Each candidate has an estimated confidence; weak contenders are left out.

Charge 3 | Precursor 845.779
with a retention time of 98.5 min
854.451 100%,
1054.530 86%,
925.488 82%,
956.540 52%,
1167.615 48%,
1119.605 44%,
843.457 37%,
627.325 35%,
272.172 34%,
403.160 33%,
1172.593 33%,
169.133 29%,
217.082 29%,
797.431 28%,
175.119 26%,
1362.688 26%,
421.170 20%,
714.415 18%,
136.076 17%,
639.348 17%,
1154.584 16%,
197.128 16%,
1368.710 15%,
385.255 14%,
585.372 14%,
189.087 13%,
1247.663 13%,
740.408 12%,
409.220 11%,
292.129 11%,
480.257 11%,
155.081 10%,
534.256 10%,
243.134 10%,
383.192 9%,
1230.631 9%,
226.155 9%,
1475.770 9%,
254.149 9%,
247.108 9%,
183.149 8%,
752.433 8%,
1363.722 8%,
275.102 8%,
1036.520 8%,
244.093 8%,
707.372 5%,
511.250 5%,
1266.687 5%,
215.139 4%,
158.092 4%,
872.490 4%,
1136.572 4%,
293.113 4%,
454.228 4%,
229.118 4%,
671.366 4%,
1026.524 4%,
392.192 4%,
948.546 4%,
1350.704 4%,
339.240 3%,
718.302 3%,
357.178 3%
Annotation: imm(Y) at 136.076, internal-GP at 155.081, y1-17 at 158.092, internal-PV-28 at 169.133, y1 at 175.119, internal-PV at 197.128, internal-IE-28 at 215.139, internal-KP at 226.155, internal-IE at 243.134, internal-GDA at 244.093, internal-GPV at 254.149, b2-18 at 275.102, internal-YQ at 292.129, b2 at 293.113, internal-LKP at 339.240, internal-IGDA at 357.178, internal-PIGD at 383.192, y3-17 at 392.192, b3-18 at 403.160, y3 at 409.220, b3 at 421.170, internal-PIGDA at 454.228, y4 at 480.257, internal-PIGDAG at 511.250, b4 at 534.256, y5 at 627.325, y6 at 740.408, y7 at 797.431, y8 at 854.451, b7 at 872.490, y9 at 925.488, b9-18 at 1026.524, y10-18 at 1036.520, y10 at 1054.530, b11-18 at 1154.584, y11 at 1167.615, b11 at 1172.593, y12 at 1266.687, b13-18 at 1350.704, b13 at 1368.710
Candidates, best first:
  EYQLKPIGDAGPVIEAGGIFAYAR | 99%
Molecular formula: C117H179N29O34 | Calculated mass: 2534.3169 Da | Taxon: Cajanus cajan | Order taken from the database: E1-Y2, K5-I7, G8-G11, Y22-A23

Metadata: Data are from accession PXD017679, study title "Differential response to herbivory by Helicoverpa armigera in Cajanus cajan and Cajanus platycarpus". Sample source (organism): Cajanus cajan. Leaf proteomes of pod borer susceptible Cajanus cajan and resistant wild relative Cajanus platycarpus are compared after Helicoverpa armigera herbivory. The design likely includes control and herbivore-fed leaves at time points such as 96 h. Sample details: material: leaf. Cleavage enzyme: trypsin. The data come from Q Exactive HF.